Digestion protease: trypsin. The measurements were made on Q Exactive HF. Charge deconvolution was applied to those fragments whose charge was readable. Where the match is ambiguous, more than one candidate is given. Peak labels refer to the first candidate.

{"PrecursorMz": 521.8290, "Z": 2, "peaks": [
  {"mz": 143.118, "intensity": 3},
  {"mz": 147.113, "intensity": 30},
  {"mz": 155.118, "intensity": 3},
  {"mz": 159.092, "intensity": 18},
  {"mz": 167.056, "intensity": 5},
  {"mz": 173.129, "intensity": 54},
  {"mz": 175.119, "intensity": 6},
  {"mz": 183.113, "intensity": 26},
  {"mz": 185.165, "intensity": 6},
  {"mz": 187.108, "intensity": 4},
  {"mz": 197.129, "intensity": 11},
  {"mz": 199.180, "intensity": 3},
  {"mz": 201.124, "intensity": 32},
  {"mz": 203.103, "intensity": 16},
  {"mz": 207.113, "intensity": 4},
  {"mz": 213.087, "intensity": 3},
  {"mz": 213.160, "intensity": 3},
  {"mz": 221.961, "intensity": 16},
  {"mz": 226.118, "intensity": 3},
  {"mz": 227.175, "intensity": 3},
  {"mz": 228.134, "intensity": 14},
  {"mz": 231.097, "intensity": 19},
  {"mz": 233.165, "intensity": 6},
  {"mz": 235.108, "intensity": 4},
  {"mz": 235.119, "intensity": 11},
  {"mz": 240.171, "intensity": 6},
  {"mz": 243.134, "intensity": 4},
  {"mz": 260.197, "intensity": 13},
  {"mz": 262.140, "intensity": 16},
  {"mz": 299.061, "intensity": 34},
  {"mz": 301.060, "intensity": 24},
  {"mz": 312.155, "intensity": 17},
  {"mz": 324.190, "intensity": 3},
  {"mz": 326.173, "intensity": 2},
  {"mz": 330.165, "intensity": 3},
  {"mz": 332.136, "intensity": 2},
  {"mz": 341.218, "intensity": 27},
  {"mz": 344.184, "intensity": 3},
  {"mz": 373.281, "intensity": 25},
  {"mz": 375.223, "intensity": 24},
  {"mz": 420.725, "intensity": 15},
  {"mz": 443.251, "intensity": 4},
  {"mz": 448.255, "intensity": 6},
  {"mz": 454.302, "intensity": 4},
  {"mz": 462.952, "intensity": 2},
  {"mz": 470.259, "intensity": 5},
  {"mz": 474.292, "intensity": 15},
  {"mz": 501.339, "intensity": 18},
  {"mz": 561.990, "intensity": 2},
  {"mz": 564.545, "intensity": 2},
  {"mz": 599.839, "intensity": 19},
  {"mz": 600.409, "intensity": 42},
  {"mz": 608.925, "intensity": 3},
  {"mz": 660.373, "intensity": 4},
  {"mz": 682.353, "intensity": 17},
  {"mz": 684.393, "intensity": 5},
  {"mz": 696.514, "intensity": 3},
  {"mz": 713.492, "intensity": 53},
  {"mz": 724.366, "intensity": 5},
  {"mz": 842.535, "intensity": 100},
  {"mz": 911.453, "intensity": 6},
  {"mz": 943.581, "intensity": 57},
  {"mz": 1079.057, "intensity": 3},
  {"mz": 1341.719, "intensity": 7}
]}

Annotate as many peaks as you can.
147.113 is y1; 260.197 is y2; 373.281 is y3; 501.339 is y4; 600.409 is y5; 713.492 is y6; 842.535 is y7; 943.581 is y8; 201.124 is b2; 330.165 is b3; 443.251 is b4; 183.113 is b2-18; 312.155 is b3-18; 173.129 is a2; 185.165 is int(LV-28); 199.180 is int(IL-28); 203.103 is int(TE-28); 213.087 is int(TE-18); 213.160 is int(LV); 227.175 is int(IL); 228.134 is int(VQ); 231.097 is int(TE); 243.134 is int(EL); 326.173 is int(TEL-18); 341.218 is int(LVQ); 344.184 is int(TEL); 454.302 is int(LVQI); 470.259 is int(ELVQ)

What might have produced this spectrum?
VTELVQILK
Assignment confidence: 0.99

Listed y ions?
y1, y2, y3, y4, y5, y6, y7 and y8.

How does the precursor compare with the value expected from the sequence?
A theoretical m/z of 521.8290 puts the error at 0.0 ppm.